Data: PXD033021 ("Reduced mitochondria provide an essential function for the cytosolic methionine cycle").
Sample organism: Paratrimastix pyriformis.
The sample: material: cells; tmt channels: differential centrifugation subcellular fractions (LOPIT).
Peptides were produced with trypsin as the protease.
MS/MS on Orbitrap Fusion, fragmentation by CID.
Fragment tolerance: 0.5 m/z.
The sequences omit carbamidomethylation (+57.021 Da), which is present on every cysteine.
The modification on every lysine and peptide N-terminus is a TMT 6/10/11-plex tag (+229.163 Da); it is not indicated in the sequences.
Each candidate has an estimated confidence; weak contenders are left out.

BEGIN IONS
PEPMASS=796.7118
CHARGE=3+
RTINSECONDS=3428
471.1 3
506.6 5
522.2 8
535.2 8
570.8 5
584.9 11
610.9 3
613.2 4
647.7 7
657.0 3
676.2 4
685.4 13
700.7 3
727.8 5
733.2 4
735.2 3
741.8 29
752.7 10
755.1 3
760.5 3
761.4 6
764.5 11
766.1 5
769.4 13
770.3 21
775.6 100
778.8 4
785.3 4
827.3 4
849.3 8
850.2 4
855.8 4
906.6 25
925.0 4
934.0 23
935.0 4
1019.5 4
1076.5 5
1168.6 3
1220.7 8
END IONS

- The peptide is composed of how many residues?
  Number of residues: 22.

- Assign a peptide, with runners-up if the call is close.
  HTPM[Oxidation]DNAGVGSGIGGGGRPEYN (0.98)

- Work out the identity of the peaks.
  741.8 is b13++, 906.6 is y9, 934.0 is b18++, 770.3 is b14++, 685.4 is b12++, 584.9 is b9++, 752.7 is b21+++, 849.3 is y8, 1220.7 is y13, 522.2 is y4, 535.2 is b8++, 1076.5 is y11, 850.2 is y8 iso1, 1019.5 is y10, 855.8 is b17++, 657.0 is b11++, 610.9 is y13++, 1168.6 is b9, 735.2 is y6

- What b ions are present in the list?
  b8, b9, b11, b12, b13, b14, b17, b18 and b21.

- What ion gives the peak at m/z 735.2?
  Identity of m/z 735.2: y6 - the last 6 residues (GRPEYN), charge 1+.